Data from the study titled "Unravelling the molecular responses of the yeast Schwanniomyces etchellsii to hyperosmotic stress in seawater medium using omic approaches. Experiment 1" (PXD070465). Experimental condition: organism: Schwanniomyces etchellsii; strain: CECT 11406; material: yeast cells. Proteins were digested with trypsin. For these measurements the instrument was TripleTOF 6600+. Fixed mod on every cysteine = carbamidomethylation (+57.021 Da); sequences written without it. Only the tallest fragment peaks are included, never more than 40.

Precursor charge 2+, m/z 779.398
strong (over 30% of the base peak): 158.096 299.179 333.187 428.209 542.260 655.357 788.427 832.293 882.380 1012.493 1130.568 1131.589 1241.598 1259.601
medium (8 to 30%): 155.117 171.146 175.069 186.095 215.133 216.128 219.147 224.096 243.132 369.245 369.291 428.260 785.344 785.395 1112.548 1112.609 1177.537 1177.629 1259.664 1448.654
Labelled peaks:
333.187,y3
788.427,y7
1130.568,y10
1259.601,y11
428.209,b4
542.260,b5
1012.493,b9
1112.548,y10-H2O
1241.598,y11-H2O
882.380,b8-NH3
243.132,internal-LE
Leading candidate: NALENIDEIVNASR (0.90)
Modified residues: none | Molecular formula: C64H108N20O25 | Calculated monoisotopic mass: 1556.7794 Da | Intensity explained: 46% | Neutral mass: 1556.781 Da